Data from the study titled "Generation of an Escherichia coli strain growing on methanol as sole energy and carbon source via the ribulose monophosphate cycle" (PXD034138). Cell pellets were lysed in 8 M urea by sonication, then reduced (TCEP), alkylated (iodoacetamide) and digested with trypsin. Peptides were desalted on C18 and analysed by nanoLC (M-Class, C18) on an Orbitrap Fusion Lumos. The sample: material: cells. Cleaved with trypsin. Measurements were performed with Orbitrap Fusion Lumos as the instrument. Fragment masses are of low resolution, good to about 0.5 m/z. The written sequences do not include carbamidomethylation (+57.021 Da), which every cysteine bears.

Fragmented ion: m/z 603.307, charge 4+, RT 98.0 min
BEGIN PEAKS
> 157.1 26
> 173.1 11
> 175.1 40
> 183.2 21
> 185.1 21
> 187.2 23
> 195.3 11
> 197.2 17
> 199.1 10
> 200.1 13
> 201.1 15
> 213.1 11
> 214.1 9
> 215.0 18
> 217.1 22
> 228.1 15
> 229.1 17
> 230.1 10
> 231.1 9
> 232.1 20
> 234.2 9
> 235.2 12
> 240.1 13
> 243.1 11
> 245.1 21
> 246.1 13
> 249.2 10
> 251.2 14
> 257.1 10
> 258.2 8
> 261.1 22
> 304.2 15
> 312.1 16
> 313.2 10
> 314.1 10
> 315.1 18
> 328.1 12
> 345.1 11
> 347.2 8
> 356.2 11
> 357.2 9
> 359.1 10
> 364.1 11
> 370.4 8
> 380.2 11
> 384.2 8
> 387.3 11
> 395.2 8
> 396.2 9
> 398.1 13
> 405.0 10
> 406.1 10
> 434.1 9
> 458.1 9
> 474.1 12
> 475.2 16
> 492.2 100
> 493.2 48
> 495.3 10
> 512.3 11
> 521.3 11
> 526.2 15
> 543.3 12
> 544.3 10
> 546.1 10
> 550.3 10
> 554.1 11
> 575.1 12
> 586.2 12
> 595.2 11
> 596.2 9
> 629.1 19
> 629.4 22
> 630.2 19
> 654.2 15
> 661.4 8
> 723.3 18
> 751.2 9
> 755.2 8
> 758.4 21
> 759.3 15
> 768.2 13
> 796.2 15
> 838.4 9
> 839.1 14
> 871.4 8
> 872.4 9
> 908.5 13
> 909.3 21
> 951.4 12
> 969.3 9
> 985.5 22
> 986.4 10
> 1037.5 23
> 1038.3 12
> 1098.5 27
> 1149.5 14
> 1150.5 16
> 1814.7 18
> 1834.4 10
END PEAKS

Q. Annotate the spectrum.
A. 175.1 (y1) | 232.1 (y2) | 395.2 (y3) | 492.2 (y4) | 629.4 (y5) | 758.4 (y6) | 871.4 (y7) | 1098.5 (y9) | 185.1 (b2) | 838.4 (b7) | 215.0 (y2-NH3) | 475.2 (y4-NH3) | 314.1 (b3-H2O) | 304.2 (a3) | 157.1 (a2 or y1-H2O) | 315.1 (y5++ or b3-NH3) | 985.5 (y8 or b8)

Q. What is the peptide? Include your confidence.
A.
1. SPFIHQQFAQQLNIEHPYGR (prob. 99%)

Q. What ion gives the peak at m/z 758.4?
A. The peak at m/z 758.4 is assigned to y6, which represents the last 6 residues (EHPYGR), charge 1+.

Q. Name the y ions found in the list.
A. y1, y2, y3, y4, y5, y6, y7 and y9.